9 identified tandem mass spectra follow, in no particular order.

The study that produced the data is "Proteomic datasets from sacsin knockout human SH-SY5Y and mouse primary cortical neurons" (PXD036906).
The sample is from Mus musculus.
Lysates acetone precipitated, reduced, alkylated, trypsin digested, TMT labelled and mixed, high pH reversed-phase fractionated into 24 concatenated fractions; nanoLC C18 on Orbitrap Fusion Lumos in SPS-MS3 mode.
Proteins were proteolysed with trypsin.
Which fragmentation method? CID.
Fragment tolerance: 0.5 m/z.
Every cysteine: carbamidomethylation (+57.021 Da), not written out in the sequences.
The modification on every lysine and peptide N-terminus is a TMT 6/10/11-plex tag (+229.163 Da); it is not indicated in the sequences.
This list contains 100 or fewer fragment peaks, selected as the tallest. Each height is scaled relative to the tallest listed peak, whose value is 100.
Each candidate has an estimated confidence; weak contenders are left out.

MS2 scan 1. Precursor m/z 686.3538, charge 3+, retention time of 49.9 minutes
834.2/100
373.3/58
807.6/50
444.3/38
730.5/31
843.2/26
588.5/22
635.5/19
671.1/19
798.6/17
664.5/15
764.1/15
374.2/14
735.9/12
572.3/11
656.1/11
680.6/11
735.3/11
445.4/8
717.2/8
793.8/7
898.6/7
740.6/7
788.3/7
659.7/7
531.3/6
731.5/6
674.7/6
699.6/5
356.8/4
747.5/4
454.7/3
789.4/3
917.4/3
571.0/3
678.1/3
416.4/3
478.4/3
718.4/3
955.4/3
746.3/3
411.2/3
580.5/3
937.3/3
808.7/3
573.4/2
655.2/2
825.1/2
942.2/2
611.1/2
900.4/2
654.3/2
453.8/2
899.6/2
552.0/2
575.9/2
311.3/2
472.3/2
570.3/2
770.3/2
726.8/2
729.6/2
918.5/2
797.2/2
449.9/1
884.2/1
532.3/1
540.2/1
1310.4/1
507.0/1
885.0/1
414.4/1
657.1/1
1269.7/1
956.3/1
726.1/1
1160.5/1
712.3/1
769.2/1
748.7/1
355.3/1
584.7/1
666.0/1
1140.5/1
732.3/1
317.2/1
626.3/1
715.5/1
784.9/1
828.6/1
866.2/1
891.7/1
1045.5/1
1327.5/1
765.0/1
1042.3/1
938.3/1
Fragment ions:
y3 +PTR: 373.3
y4 +A: 444.3
y5 +S: 531.3
y6 +G: 588.5
y7 +E: 717.2
y8 +A: 788.3
y9 +E: 917.4
y12++ +GGQ: 580.5
y14++ +PA: 664.5
b2 +SV: 416.4
b4 +GV: 572.3
b6 +SA: 730.5
b8 +PA: 898.6
b11++ +GGQ: 571.0
b12++ +E: 635.5
b13++ +A: 671.1
b15++ +EG: 764.1
b16++ +S: 807.6
b17++ +A: 843.2
b19++ +PT: 942.2
y9-NH3: 900.4
b16-H2O++: 798.6
b17-H2O++: 834.2
b14++ or y16-NH3++: 735.3
parent-H2O+++: 680.6
y3 13C: 374.2
y5 13C: 532.3
b4 13C: 573.4
y7 13C: 718.4
b6 13C: 731.5
y8 13C: 789.4
b8 13C: 899.6
y9 13C: 918.5
Top candidate: SVGVSAPAGGQEAEGSAPTR
Match probability: 99%

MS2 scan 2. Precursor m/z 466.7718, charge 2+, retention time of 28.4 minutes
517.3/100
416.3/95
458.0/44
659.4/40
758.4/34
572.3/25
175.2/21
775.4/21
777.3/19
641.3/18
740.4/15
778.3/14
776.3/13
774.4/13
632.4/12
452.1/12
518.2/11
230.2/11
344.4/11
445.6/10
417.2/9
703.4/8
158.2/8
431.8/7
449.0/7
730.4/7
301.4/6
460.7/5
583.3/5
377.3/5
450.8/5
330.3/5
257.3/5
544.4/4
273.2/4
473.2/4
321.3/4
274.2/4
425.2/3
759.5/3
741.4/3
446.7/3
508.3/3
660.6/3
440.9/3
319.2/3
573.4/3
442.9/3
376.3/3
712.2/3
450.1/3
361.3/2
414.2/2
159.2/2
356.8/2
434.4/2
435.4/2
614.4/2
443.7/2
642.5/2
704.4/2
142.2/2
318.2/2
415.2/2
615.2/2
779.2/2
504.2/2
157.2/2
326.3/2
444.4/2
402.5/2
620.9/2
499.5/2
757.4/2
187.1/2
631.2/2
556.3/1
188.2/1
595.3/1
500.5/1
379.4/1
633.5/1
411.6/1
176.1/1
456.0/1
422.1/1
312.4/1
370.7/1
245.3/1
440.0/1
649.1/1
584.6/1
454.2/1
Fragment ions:
y1 +R: 175.2
y2 +V: 274.2
y3 +S: 361.3
y5 +GV: 517.3
y6 +D: 632.4
b1 +A: 301.4
b2 +D: 416.3
b3 +G: 473.2
b4 +V: 572.3
b5 +S: 659.4
b6 +V: 758.4
y1-NH3: 158.2
y6-H2O: 614.4
b5-H2O: 641.3
b6-H2O: 740.4
a1: 273.2
a6: 730.4
parent-H2O++: 458.0
b2 13C: 417.2
y5 13C: 518.2
b4 13C: 573.4
y6 13C: 633.5
b5-H2O 13C: 642.5
b6-H2O 13C: 741.4
b6 13C: 759.5
Top candidate: ADGVSVR
Match probability: 99%

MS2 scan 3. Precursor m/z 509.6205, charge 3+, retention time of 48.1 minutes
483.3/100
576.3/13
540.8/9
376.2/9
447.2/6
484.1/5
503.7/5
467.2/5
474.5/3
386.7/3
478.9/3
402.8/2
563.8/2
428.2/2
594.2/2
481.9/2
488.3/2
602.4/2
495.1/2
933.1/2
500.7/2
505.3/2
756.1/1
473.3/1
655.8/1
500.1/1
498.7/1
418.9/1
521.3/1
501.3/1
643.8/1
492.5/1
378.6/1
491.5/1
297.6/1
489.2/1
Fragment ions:
y1 +K: 376.2
y2 +A: 447.2
y3 +F: 594.2
b6++: 402.8
b7++ +E: 467.2
b8++ +F: 540.8
b9++ or y3-H2O: 576.3
parent-H2O+++: 503.7
Top candidate: GSLTSEEFAK
Match probability: 90%

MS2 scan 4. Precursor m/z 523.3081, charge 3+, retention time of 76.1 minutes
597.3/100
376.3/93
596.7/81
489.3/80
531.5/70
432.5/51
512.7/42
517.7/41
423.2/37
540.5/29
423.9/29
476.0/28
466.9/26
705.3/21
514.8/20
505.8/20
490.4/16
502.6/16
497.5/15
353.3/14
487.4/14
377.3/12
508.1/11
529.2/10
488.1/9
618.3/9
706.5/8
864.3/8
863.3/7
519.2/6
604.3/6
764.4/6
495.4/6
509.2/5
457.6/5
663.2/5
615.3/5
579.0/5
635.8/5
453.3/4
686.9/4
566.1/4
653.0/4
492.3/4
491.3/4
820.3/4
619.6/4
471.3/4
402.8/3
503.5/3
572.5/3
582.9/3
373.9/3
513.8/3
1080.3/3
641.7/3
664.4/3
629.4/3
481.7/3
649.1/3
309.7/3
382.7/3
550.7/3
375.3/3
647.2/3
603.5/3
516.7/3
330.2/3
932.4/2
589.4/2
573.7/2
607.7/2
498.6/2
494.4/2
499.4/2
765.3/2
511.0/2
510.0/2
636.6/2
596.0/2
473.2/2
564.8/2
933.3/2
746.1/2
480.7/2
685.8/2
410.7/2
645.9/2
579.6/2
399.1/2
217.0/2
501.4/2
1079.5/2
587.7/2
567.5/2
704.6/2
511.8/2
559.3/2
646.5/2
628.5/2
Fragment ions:
y1 +K: 376.3
y2 +I: 489.3
y3 +E: 618.3
y4 +S: 705.3
y4++: 353.3
y5++ +V: 402.8
y6++ +T: 453.3
y7++ +V: 502.6
b4: 663.2
b5 +T: 764.4
b6 +V: 863.3
b6++: 432.5
b7++ +S: 476.0
b8 +E: 1079.5
b8++: 540.5
b9++ +I: 597.3
b6-H2O++: 423.2
b7-H2O++: 466.9
b8-H2O++: 531.5
parent-H2O+++: 517.7
y1 13C: 377.3
y2 13C: 490.4
b4 13C: 664.4
y4 13C: 706.5
b5 13C: 765.3
Top candidate: NGYVTVSEIK
Match probability: 99%

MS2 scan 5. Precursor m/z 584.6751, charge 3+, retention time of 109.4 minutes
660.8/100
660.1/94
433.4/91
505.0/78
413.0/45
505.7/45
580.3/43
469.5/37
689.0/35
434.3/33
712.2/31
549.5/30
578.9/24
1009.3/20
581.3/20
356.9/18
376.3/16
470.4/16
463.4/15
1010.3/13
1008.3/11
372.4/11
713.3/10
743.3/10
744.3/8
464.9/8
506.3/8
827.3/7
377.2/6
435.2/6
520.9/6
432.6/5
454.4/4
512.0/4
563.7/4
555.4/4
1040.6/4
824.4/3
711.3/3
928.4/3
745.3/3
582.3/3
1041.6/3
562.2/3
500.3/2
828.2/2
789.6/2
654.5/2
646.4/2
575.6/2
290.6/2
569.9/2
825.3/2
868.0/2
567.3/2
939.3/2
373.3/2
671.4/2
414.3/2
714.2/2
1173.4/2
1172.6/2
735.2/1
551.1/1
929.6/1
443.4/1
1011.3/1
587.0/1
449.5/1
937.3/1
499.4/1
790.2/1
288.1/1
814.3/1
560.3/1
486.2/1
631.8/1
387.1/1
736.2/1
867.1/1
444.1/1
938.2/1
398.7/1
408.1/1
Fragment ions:
y4: 500.3
y6 +PD: 712.2
y6++: 356.9
y7 +D: 827.3
y8 +T: 928.4
y8++: 464.9
y10++ +GI: 549.5
b3 +LLV: 555.4
b4 +V: 654.5
b6 +GI: 824.4
b6++: 413.0
b7++ +T: 463.4
b8 +D: 1040.6
b8++: 520.9
b13++: 789.6
b7-H2O++: 454.4
parent-H2O+++: 578.9
y6 13C: 713.3
b6 13C: 825.3
y7 13C: 828.2
Top candidate: LLVVGITDPDPDIR
Match probability: 90%

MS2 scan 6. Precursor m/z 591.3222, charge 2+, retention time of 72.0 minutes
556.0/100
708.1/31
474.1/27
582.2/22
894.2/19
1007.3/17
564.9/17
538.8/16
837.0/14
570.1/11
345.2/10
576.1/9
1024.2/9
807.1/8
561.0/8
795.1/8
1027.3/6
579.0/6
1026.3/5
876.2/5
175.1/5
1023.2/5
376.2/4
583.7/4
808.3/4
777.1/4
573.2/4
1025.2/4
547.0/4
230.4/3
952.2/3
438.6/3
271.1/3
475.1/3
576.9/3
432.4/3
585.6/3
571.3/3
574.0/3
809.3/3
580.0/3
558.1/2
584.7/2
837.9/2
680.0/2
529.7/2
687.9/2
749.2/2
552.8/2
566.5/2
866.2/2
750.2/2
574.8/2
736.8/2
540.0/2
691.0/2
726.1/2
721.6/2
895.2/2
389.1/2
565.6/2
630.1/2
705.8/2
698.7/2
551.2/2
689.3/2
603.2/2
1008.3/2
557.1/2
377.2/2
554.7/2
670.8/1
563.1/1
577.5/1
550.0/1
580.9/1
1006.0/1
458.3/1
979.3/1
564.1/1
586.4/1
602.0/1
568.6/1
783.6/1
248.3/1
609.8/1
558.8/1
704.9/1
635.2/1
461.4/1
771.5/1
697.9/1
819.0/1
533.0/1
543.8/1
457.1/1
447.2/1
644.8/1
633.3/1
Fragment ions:
y4: 474.1
y7 +SFE: 837.0
b3 +DSF: 579.0
b4 +E: 708.1
b5 +S: 795.1
b6 +V: 894.2
b7 +I: 1007.3
b3-H2O: 561.0
b5-H2O: 777.1
b6-H2O: 876.2
a6: 866.2
parent-H2O++: 582.2
y4 13C: 475.1
b3 13C: 580.0
y7 13C: 837.9
b6 13C: 895.2
b7 13C: 1008.3
Top candidate: DSFESVIR
Match probability: 99%

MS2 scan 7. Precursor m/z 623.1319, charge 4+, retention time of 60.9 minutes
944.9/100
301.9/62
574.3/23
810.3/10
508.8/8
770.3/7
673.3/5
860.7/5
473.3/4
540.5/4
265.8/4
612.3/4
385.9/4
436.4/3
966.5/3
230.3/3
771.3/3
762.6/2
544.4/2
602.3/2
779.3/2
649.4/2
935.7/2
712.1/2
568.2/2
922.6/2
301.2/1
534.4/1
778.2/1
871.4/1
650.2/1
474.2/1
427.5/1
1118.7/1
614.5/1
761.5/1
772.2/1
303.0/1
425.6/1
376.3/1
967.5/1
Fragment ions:
y2 +PK: 473.3
y3 +A: 544.4
y4 +E: 673.3
y7 +PVP: 966.5
y9++ +VK: 712.1
y11++ +PV: 810.3
y11+++: 540.5
y14++ +PAT: 944.9
b3 +RTD: 602.3
b3++: 301.9
b6 +PAT: 871.4
b10++: 762.6
b10+++: 508.8
y14-H2O++: 935.7
y2 13C: 474.2
y7 13C: 967.5
Top candidate: RTDPATPVVKPVPEAPK
Match probability: 99%

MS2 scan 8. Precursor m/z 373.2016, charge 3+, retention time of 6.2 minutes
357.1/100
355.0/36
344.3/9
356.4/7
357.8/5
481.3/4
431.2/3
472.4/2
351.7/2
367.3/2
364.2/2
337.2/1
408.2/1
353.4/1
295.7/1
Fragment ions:
y3 +QQR: 431.2
b4++: 344.3
b6++ +QQ: 472.4
Top candidate: DRADQQR
Match probability: 90%

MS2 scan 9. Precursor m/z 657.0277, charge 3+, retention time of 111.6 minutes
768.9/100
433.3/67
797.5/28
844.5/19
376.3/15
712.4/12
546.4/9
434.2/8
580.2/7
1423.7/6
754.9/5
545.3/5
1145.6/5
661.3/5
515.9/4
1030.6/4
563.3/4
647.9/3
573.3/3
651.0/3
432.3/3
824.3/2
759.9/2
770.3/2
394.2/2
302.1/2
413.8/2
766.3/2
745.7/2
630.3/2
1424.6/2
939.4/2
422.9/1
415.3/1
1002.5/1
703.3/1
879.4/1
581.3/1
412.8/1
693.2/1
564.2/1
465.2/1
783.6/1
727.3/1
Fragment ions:
y1 +K: 376.3
y2 +G: 433.3
y3 +I: 546.4
y4 +D: 661.3
y7++ +WDY: 563.3
y11++: 770.3
b3 +SLD: 545.3
b6 +ISV: 844.5
b7 +W: 1030.6
b7++: 515.9
b8 +D: 1145.6
b8++: 573.3
b10 +YD: 1423.7
b10++: 712.4
b11++ +I: 768.9
b12++ +G: 797.5
b11-H2O++: 759.9
parent-H2O+++: 651.0
y2 13C: 434.2
Top candidate: SLDISVWDYDIGK
Match probability: 99%